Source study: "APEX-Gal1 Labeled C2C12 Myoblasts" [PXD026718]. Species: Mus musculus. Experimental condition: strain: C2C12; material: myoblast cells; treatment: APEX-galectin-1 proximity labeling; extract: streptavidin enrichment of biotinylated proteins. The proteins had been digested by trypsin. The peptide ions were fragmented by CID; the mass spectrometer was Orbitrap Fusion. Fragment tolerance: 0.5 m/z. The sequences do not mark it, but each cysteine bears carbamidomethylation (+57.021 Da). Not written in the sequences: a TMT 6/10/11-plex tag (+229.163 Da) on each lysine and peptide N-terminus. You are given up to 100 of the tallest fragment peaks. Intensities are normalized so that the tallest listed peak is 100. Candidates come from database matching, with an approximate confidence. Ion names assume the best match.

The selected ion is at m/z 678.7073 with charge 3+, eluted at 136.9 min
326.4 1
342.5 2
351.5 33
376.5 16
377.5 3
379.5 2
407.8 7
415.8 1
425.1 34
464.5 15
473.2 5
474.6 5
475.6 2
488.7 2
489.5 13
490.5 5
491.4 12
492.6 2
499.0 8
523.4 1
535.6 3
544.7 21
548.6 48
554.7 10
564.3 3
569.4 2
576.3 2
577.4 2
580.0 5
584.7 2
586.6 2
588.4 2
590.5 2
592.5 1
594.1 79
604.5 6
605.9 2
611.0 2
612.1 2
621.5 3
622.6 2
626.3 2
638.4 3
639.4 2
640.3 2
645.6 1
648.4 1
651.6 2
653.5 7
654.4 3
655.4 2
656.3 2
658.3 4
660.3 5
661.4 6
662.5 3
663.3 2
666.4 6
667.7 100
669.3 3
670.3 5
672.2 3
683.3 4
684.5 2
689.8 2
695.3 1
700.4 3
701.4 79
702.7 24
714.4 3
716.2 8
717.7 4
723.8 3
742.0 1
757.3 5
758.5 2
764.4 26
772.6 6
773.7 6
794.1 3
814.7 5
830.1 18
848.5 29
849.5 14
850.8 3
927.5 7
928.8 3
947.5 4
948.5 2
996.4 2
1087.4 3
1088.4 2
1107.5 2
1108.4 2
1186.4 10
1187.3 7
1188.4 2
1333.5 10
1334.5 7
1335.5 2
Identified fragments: 667.7 -> b12++, 594.1 -> b11++, 701.4 -> y4, 425.1 -> y5++, 351.5 -> y4++, 848.5 -> y5, 544.7 -> b10++, 830.1 -> b15++, 376.5 -> y1, 464.5 -> b9++, 849.5 -> y5 13C, 491.4 -> y2, 554.7 -> y7++, 1333.5 -> b12, 1186.4 -> b11, 1187.3 -> b11 13C, 927.5 -> b9, 407.8 -> b8++, 1334.5 -> b12 13C, 604.5 -> y3, 757.3 -> b7, 947.5 -> y6, 1087.4 -> b10, 377.5 -> y1 13C, 611.0 -> y8++, 948.5 -> y6 13C, 492.6 -> y2 13C, 1088.4 -> b10 13C, 758.5 -> b7 13C
Suggested sequence: STGGPGAGLCVFPLDK - high, 99%
PTMs: only the fixed ones; Chemical formula: C85[13C]8H150N20[15N]2O26S; Monoisotopic mass: 2033.1021 Da; Intensity explained: 63%; Bond coverage: 9 of 15; Protein match: Plexin-B2 (Plxnb2, B2RXS4); Location: 304-319; Species: Mus musculus; Measured neutral mass: 2033.100 Da; Residues the ladder does not order: S1-A7